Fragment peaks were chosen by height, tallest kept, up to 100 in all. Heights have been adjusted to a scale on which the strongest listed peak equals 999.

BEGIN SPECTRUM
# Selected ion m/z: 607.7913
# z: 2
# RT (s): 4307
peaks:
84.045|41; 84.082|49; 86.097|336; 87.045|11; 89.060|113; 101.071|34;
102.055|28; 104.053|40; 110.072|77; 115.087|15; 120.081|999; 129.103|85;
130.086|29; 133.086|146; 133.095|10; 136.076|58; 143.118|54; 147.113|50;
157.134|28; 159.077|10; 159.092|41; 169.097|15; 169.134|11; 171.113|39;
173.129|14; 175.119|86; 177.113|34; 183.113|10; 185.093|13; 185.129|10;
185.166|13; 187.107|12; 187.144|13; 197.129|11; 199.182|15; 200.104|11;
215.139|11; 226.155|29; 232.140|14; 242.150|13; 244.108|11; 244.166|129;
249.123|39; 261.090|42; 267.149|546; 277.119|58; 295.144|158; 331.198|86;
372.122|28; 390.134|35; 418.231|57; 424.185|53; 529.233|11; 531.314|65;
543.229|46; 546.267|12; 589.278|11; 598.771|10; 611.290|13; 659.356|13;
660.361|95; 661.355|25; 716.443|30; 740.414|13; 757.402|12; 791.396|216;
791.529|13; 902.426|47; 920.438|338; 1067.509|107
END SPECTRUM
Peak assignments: imm. E-H2O (84.045) | imm. K-NH3 (84.082) | imm. L/I (86.097) | imm. E (102.055) | imm. M (104.053) | imm. F (120.081) | y1-H2O (129.103) | y1-NH3 (130.086) | y1 (147.113) | SP internal (185.093) | y2-H2O (226.155) | y2 (244.166) | FE-CO internal (249.123) | EM internal (261.090) | a2 (267.149) | FE internal (277.119) | b2 (295.144) | y3 (331.198) | EME-H2O internal (372.122) | EME internal (390.134) | y4 (418.231) | b3 (424.185) | y5 (531.314) | y6 (660.361) | y7 (791.396) | y8-H2O (902.426) | y8 (920.438) | y9 (1067.509)
Proposed sequence: FFEMELSSPK
Confidence: 99%
Next best: none
Modifications: none; Elemental formula: C56H83N11O17S; Precursor error: -0.7 ppm; Share of listed intensity explained: 77%; Cleavages seen: 9 of 9; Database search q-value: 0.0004

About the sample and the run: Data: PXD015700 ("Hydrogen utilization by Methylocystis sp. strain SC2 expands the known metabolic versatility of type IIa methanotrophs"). The origin of the sample is Methylocystis hydrogenophila. Recorded for this sample: strain: SC2; material: cells. The peptides result from digestion with trypsin. The instrument used was Q Exactive.